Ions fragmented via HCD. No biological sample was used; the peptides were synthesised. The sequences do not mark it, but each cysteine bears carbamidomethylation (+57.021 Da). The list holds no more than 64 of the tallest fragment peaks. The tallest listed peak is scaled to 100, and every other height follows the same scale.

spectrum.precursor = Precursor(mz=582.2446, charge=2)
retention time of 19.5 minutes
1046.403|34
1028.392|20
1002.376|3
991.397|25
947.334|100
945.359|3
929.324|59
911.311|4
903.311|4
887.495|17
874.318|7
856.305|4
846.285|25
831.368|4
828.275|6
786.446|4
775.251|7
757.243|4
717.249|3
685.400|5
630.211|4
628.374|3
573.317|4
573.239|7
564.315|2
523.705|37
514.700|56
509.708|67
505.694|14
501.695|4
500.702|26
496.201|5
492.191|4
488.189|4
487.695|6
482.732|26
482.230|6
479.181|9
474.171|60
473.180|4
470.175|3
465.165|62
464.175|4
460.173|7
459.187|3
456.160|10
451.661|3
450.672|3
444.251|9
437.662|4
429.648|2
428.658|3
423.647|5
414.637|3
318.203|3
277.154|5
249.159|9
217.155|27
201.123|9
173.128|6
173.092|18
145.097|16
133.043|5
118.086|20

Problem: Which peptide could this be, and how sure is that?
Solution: TACCHSETVV
Confidence: very strong, 99%

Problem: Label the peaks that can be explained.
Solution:
ion	m/z
y1	118.086
C(cam) immonium	133.043
a2	145.097
b2	173.092
TV-CO internal	173.128
TV internal	201.123
y2	217.155
y3	318.203
b7-H2O++	414.637
b7++	423.647
b8-H2O++	465.165
b8++	474.171
y8++	496.201
b9-H2O++	514.700
b9++	523.705
prec-H2O++	573.239
b5	630.211
b6	717.249
b7-H2O	828.275
y7	831.368
b7	846.285
b8-H2O	929.324
b8	947.334
y8	991.397
b9-H2O	1028.392
b9	1046.403